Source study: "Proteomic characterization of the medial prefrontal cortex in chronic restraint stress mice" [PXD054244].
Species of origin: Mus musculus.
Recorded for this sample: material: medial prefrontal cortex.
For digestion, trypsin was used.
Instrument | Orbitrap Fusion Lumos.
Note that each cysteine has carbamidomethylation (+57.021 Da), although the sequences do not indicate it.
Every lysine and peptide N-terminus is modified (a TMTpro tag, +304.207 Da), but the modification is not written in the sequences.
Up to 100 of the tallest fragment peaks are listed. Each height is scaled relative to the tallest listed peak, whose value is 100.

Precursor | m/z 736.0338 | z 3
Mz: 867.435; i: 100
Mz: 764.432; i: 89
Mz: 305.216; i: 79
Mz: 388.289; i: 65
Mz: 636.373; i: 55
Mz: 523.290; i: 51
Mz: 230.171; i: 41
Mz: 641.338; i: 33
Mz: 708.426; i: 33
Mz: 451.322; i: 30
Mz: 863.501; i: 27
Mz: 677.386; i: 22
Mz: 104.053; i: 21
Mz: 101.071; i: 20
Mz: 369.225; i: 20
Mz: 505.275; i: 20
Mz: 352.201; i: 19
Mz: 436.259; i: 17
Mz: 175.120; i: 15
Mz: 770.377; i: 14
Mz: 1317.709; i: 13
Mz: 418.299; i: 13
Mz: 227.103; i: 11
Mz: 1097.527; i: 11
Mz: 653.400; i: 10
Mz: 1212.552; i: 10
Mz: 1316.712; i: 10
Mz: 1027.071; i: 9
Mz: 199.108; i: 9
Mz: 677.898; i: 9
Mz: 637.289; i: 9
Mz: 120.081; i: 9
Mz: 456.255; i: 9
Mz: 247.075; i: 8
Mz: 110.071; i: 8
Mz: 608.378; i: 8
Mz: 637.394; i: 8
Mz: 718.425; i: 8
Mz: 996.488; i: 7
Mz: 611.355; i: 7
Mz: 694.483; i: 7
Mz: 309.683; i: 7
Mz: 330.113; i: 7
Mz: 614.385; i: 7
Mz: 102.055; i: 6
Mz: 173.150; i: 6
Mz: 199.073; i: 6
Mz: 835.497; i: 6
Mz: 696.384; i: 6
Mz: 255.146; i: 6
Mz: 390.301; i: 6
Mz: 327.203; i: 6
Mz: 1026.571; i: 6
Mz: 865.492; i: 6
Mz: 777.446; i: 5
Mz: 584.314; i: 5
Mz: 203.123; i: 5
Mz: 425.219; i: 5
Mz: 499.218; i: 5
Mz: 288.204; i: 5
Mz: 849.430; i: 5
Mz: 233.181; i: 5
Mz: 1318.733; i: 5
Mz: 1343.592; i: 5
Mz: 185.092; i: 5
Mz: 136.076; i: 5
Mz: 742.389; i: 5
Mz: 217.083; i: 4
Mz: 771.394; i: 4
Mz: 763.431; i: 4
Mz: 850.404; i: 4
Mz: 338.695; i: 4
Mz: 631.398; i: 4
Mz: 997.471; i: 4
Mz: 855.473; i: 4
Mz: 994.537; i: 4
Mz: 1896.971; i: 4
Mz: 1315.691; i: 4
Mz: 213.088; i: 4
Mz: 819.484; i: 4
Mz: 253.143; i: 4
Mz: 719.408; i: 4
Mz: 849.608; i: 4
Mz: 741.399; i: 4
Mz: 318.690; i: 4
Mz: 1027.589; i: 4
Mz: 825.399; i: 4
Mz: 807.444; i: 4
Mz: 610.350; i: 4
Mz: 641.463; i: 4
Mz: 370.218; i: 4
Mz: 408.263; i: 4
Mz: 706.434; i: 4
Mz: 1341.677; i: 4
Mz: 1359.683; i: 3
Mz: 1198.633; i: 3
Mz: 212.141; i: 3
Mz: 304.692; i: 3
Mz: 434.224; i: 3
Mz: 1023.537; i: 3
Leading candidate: MSLQVMDTEPEGQSPPR
Probability: 99%
Modifications: only the fixed ones
Chemical formula: C86[13C]7H153N23[15N]2O32S2
Monoisotopic mass: 2205.0730 Da
Error: +3.0 ppm
Matched intensity: 58%
Backbone bonds with an ion: 14 of 16
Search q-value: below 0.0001
Protein match: Phospholipid phosphatase-related protein type 4 (Plppr4, Q7TME0)
Observed mass: 2205.080 Da
Residues whose order the peaks leave open: T8-E9
Matched peaks:
- 867.435: y8
- 764.432: b4
- 305.216: tag ion
- 636.373: b3
- 523.290: b2
- 641.338: y6
- 863.501: b5
- 104.053: imm. M
- 101.071: imm. Q
- 369.225: y3
- 505.275: b2-18
- 352.201: y3-17
- 436.259: b1
- 175.120: y1
- 770.377: y7
- 227.103: int EP
- 1097.527: y10
- 1212.552: y11
- 199.108: int EP-28
- 456.255: y4
- 247.075: int MD
- 608.378: a3
- 102.055: imm. E
- 199.073: int DT-18
- 255.146: y2-17
- 584.314: y5
- 425.219: y8-18(2+)
- 499.218: int PEGQS
- 849.430: y8-18
- 1343.592: y12
- 185.092: int SP
- 217.083: int DT
- 850.404: y8-17
- 994.537: b6
- 408.263: a1
- 434.224: y8(2+)